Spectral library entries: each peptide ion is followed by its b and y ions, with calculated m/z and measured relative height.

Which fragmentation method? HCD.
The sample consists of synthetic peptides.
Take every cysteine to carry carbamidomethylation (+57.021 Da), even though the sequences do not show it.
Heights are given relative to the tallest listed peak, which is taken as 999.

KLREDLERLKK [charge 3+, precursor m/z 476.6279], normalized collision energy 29
[147.113,200] [y1] [242.186,20] [b2] [272.700,20] [y4++] [275.208,20] [y2] [321.682,50] [b5++] [378.224,10] [b6++] [393.763,240] [y6++] [398.287,20] [b3] [451.277,30] [y7++] [515.798,10] [y8++]
[520.796,40] [b8++] [527.330,30] [b4] [577.338,90] [b9++] [593.849,30] [y9++] [641.385,999] [b10++] [650.391,809] [y10++] [673.436,20] [y5] [755.441,10] [b6] [786.520,30] [y6] [884.484,30] [b7]

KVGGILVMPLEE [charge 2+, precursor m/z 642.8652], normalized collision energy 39
[148.060,833] [y1] [228.171,62] [b2] [277.103,312] [y2] [285.192,42] [b3] [334.229,62] [b7++] [342.214,42] [b4] [390.187,104] [y3] [399.749,21] [b8++] [448.275,42] [b9++] [455.298,312] [b5]
[487.240,624] [y4] [568.382,479] [b6] [618.280,125] [y5] [667.450,937] [b7] [798.491,999] [b8] [895.543,42] [b9] [1008.627,104] [b10]

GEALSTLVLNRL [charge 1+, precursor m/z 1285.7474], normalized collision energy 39
[187.071,457] [b2] [258.108,999] [b3] [288.203,157] [y2] [371.193,385] [b4] [402.246,228] [y3] [458.225,114] [b5] [515.330,100] [y4] [559.272,214] [b6] [614.398,143] [y5] [672.356,114] [b7]
[727.482,57] [y6] [771.425,57] [b8] [828.530,43] [y7] [915.562,43] [y8] [1099.683,200] [y10] [1154.653,200] [b11]

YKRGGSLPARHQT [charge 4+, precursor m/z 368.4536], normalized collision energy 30
[120.066,586] [y1] [248.124,69] [y2] [281.658,86] [b5++] [355.191,620] [y6++] [362.877,276] [b10+++] [381.716,689] [b7++] [393.883,224] [y11+++] [408.563,655] [b11+++] [430.243,69] [b8++] [436.581,431] [y12+++]
[448.267,69] [b3] [451.250,69] [b12+++] [541.284,103] [y4] [543.812,999] [b10++] [562.310,396] [b5] [590.321,138] [y11++] [612.321,431] [y5] [649.342,276] [b6] [709.374,655] [y6] [762.426,396] [b7]

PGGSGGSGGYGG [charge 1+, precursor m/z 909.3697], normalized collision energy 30
[155.081,150] [b2] [212.103,340] [b3] [299.135,500] [b4] [356.156,519] [b5] [413.178,370] [b6] [500.210,370] [b7] [557.231,999] [b8] [614.253,679] [b9] [777.316,190] [b10] [834.338,200] [b11]

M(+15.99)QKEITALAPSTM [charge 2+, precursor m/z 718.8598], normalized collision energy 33
[150.058,140] [y1] [251.106,500] [y2] [276.101,80] [b2] [338.138,110] [y3] [404.196,40] [b3] [409.707,100] [b7++] [435.191,999] [y4] [466.250,90] [b8++] [501.768,50] [b9++] [506.228,190] [y5]
[533.239,90] [b4] [550.294,10] [b10++] [646.323,110] [b5] [747.371,40] [b6] [818.408,190] [b7] [931.492,130] [b8] [1002.529,330] [b9]